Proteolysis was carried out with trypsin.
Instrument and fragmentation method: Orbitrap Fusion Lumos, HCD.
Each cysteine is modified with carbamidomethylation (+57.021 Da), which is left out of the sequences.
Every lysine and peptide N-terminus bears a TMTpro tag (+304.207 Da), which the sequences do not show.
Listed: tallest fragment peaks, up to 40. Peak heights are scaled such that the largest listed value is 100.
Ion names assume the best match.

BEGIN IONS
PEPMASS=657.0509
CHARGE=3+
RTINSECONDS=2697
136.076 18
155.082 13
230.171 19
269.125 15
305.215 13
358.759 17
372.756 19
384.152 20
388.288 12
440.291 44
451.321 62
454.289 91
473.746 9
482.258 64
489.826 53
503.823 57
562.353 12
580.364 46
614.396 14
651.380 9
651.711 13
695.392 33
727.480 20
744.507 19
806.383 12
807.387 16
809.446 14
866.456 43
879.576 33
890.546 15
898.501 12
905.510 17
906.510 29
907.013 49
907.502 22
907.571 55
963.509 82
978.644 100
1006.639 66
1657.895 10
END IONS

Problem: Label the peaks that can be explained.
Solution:
mz,ion
978.644,a6
454.289,b5++
963.509,y6
1006.639,b6
482.258,y6++
451.321,y1
503.823,b6++
907.571,b5
580.364,y2
866.456,y5
879.576,a5
695.392,y3
384.152,int(PGND)
727.480,b4-NH3
372.756,b4++
744.507,b4
136.076,Imm-Y
890.546,b5-NH3
269.125,int(PGN)
614.396,b3-NH3
155.082,int(PG)
651.711,prec-NH3+++ M+1
305.215,intact tag
562.353,y2-H2O
473.746,y6-NH3++
651.380,prec-NH3+++

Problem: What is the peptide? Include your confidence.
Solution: RAVLYVPGNDEK - 99%